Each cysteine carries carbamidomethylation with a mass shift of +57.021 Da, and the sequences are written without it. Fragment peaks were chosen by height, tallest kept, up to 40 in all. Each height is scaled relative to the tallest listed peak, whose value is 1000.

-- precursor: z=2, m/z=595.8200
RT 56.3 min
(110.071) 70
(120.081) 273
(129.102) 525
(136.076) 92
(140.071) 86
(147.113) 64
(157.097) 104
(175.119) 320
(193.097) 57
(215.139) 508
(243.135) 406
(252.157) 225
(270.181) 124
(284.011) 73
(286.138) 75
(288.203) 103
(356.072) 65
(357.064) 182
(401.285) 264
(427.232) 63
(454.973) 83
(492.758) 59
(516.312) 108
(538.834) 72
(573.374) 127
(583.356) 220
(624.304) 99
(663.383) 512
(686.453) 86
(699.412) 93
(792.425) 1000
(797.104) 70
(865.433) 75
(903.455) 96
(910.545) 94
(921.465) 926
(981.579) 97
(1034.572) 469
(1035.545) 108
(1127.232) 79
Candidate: GVLEEFDLIR
Assignment confidence: 90%
Other possibilities: none
Calculated mass: 1189.6343 Da; Mass error: -7.4 ppm; Explained intensity: 63%; Bond coverage: 8 of 9; Organism: Homo sapiens
Fragment ions: 792.425: y6 | 921.465: y7 | 129.102: a2 | 663.383: y5 | 215.139: internal-LE-28 | 243.135: internal-LE | 175.119: y1 | 120.081: imm(F) | 401.285: y3 | 270.181: b3 | 516.312: y4 | 157.097: b2 | 288.203: y2

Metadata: Organism: Homo sapiens. Digestion was done with trypsin. Ions fragmented via HCD.